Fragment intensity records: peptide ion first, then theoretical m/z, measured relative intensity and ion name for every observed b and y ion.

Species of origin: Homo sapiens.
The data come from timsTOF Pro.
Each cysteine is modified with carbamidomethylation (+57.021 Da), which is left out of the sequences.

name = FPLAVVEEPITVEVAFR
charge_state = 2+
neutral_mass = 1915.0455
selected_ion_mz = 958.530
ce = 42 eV
245.128 [3759] <b2> / 322.187 [3679] <y2> / 358.213 [4799] <b3> / 393.224 [2080] <y3> /
429.250 [9921] <b4> / 492.293 [4560] <y4> / 528.318 [9999] <b5> / 621.336 [5278] <y5> /
627.386 [6640] <b6> / 720.404 [880] <y6> / 756.429 [800] <b7> / 821.452 [1999] <y7> /
885.472 [1760] <b8> / 934.536 [9359] <y8> / 982.524 [1040] <b9> / 1031.588 [4480] <y9> /
1095.609 [3601] <b10> / 1160.631 [3440] <y10> / 1289.674 [4480] <y11> / 1388.742 [4240] <y12> /
1487.810 [1600] <y13>

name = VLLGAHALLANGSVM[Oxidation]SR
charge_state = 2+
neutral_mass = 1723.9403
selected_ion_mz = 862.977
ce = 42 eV
591.361 [9999] <b6> / 652.308 [7001] <y6> / 662.398 [6855] <b7> / 766.351 [3713] <y7> /
775.482 [7572] <b8> / 837.388 [5141] <y8> / 888.567 [7001] <b9> / 1063.556 [1428] <y10> /
1134.594 [3142] <y11> / 1217.700 [5859] <b13>

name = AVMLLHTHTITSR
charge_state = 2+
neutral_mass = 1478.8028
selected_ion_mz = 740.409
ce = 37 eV
302.153 [3530] <b3> / 363.199 [5195] <y3> / 415.237 [1078] <b4> / 665.380 [5688] <b6> /
714.389 [9999] <y6> / 766.428 [2353] <b7> / 815.437 [5488] <y7> / 903.487 [2549] <b8> /
952.496 [3628] <y8>

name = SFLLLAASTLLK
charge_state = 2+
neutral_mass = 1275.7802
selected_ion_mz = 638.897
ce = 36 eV
235.108 [4904] <b2> / 260.197 [4140] <y2> / 348.192 [5986] <b3> / 373.281 [6303] <y3> /
461.276 [5161] <b4> / 474.329 [2802] <y4> / 561.361 [3376] <y5> / 632.398 [5859] <y6> /
645.397 [4267] <b6> / 703.435 [7133] <y7> / 716.434 [4204] <b7> / 816.519 [9999] <y8> /
929.603 [6049] <y9> / 1042.687 [2612] <y10>

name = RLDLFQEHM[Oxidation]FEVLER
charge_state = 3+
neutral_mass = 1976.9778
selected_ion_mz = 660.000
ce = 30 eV
304.162 [5019] <y2> / 323.190 [2568] <b5++> / 385.219 [4863] <b3> / 387.219 [3347] <b6++> /
417.246 [1985] <y3> / 451.740 [3386] <b7++> / 470.234 [389] <y7++> / 498.303 [3813] <b4> /
516.314 [3347] <y4> / 520.270 [6420] <b8++> / 538.763 [4397] <y8++> / 593.787 [9530] <b9++> /
603.285 [2724] <y9++> / 645.357 [3347] <y5> / 645.372 [6225] <b5> / 667.314 [1517] <y10++> /
667.322 [2568] <b10++> / 731.843 [2878] <b11++> / 740.848 [3034] <y11++> / 773.430 [3852] <b6> /
781.377 [3034] <b12++> / 792.425 [9999] <y6> / 797.390 [428] <y12++> / 837.919 [4008] <b13++> /
854.904 [1206] <y13++> / 902.440 [2062] <b14++> / 902.473 [4123] <b7> / 911.446 [1517] <y14++> /
939.460 [4318] <y7> / 1039.532 [2179] <b8> / 1076.519 [1012] <y8> / 1205.562 [1050] <y9> /
1333.636 [1362] <b10>

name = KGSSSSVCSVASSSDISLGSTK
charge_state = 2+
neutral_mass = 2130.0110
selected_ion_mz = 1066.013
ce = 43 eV
392.214 [1617] <y4> / 505.298 [8085] <y5> / 534.252 [9413] <b6> / 592.330 [9999] <y6> /
633.320 [7939] <b7> / 705.414 [7939] <y7> / 979.451 [5439] <b10> / 1081.537 [1765] <y11> /
1137.521 [3235] <b12> / 1152.574 [6762] <y12>

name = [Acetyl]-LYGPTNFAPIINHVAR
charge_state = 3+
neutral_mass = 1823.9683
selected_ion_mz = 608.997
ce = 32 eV
246.156 [4687] <y2> / 319.165 [6406] <b2> / 345.224 [6718] <y3> / 355.209 [7968] <y6++> /
376.187 [6327] <b3> / 460.277 [6874] <y8++> / 473.239 [5078] <b4> / 482.283 [6484] <y4> /
495.796 [7343] <y9++> / 596.326 [7734] <y5> / 626.352 [7968] <y11++> / 688.330 [6171] <b6> /
709.410 [5000] <y6> / 753.912 [3281] <y14++> / 822.494 [3672] <y7> / 835.398 [1875] <b7> /
835.444 [2500] <y15++> / 906.436 [1797] <b8> / 919.547 [9999] <y8> / 990.584 [8671] <y9> /
1137.653 [4765] <y10> / 1251.696 [2031] <y11>

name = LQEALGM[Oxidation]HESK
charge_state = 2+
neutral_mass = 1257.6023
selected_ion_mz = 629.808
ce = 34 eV
242.150 [4084] <b2> / 363.187 [1250] <y3> / 371.193 [9833] <b3> / 442.230 [3000] <b4> /
500.246 [4167] <y4> / 555.314 [1166] <b5> / 704.303 [4250] <y6> / 817.387 [6747] <y7> /
888.424 [6332] <y8> / 1017.467 [9999] <y9> / 1025.472 [1833] <b9> / 1112.504 [4333] <b10> /
1145.526 [4416] <y10>